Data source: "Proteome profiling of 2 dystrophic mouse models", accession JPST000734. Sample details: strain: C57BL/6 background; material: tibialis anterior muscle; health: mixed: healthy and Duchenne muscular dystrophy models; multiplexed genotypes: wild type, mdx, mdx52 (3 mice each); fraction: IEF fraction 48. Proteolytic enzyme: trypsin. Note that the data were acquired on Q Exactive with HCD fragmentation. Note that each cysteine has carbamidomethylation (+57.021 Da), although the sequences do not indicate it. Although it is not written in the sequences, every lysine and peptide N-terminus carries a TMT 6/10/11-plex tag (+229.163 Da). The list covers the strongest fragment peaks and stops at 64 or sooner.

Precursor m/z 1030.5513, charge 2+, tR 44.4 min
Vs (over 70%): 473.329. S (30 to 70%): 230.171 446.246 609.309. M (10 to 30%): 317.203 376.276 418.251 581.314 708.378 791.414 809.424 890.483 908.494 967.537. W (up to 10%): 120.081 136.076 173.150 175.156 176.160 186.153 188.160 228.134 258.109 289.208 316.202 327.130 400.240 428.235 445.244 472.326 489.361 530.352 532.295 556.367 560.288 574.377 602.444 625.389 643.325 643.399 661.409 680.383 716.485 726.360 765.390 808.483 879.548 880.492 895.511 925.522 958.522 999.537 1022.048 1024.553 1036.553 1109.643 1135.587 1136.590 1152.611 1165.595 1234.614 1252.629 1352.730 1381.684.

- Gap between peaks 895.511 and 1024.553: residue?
  The spacing of 129.042 matches glutamate (E), whose residue mass is 129.043.

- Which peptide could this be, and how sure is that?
  SEYVTVQESFSTPK (near certain)

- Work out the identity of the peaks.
  120.08 (imm. F), 136.08 (imm. Y), 228.13 (internal-VQ), 230.17 (whole tag), 258.11 (internal-QE), 289.21 (a(1)), 317.20 (b(1)), 376.28 (y(1)), 418.25 (a(2)), 428.24 (b(2)-18), 446.25 (b(2)), 473.33 (y(2)), 556.37 (y(3)-18), 574.38 (y(3)), 581.31 (a(3)), 609.31 (b(3)), 643.40 (y(4)-18), 661.41 (y(4)), 680.38 (a(4)), 708.38 (b(4)), 791.41 (b(5)-18), 808.48 (y(5)), 809.42 (b(5)), 890.48 (b(6)-18), 895.51 (y(6)), 908.49 (b(6)), 1022.05 (parent-17^2), 1024.55 (y(7)), 1036.55 (b(7)), 1135.59 (y(8)-17), 1136.59 (y(8)-17 isotope), 1152.61 (y(8)), 1165.60 (b(8)), 1234.61 (b(9)-18), 1252.63 (b(9)), 1352.73 (y(10)), 1381.68 (b(10)-18)
Further peaks fit a co-eluting peptide: SENM[Oxidation]M[Oxidation]VTEYNLLK/2 at m/z 1031.54, with 489.36 (y(2)), 560.29 (b(3)), 602.44 (y(3)), 716.49 (y(4)), 879.55 (y(5)), 1109.64 (y(7))